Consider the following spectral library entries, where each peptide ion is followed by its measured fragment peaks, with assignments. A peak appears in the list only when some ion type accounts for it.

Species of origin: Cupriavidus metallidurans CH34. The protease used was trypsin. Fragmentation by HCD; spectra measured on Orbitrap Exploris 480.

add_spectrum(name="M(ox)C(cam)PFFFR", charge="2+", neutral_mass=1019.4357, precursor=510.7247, mass_to_charge=np.array([112.087,120.081,158.093,175.119,305.162,308.073,322.189,357.191,405.160,469.253,616.327,696.350,713.378,873.415]), intensity=np.array([8.5,100.0,10.2,83.0,8.1,8.8,8.7,8.1,11.5,13.9,18.9,10.9,93.5,11.2]), label=["R-NH3 immonium","F immonium","y1-NH3","y1","y2-NH3","b2","y2","y5++","internal C(cam)PF","y3","y4","y5-NH3","y5","y6"])
Estimated probability: 0.99